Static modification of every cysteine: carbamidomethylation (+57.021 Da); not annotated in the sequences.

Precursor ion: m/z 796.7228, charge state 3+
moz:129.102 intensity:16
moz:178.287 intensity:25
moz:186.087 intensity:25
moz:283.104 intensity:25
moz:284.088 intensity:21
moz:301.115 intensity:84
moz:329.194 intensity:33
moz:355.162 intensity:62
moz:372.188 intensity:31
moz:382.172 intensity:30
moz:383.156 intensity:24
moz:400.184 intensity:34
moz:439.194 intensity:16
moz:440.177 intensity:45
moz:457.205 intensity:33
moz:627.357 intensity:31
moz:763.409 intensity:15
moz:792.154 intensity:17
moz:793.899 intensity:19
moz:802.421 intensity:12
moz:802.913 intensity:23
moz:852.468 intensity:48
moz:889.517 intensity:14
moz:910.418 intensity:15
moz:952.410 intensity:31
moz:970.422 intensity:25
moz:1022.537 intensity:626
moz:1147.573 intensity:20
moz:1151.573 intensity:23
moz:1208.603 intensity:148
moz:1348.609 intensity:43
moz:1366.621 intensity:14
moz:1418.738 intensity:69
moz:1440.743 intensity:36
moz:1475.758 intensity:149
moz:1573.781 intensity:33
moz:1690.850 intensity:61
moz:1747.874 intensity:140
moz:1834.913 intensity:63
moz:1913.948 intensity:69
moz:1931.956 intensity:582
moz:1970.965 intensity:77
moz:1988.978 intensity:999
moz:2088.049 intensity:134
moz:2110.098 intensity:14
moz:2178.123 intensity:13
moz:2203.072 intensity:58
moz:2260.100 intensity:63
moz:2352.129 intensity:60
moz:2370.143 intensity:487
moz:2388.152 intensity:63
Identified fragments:
329.194,y3 +GPR
627.357,y6 +GP[Oxidation]K
852.468,y8 +PQ
1022.537,y10 +P[Oxidation]G
1151.573,y11 +E
1208.603,y12 +G
1418.738,y14 +PI
1475.758,y15 +G
1690.850,y17 +SQ
1747.874,y18 +G
1834.913,y19 +S
1931.956,y20 +P
1988.978,y21 +G
2088.049,y22 +V
2203.072,y23 +D
2260.100,y24 +G
186.087,b2 +QG
301.115,b3 +D
400.184,b4 +V
457.205,b5 +G
970.422,b11
1366.621,b15
793.899,y16-NH3^2+
1913.948,y20-H2O
1970.965,y21-H2O
283.104,b3-H2O
284.088,b3-NH3
382.172,b4-H2O
383.156,b4-NH3
439.194,b5-H2O
440.177,b5-NH3
952.410,b11-H2O
1348.609,b15-H2O
372.188,a4
2388.152,precursor
Possible peptides:
- QGDVGPSGSQGPIGEP[Oxidation]GPQGP[Oxidation]KGPR, 65%
Precursor neutral mass: 2387.147 Da

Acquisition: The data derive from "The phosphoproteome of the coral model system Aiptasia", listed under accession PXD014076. The sample material stems from Exaiptasia diaphana. Recorded for this sample: material: whole anemones; extract: TiO2 phosphopeptide enrichment after high pH fractionation. The protease used was trypsin. Peaks come from MaxQuant's processed lists, in which most multiply charged fragments are given as 1+.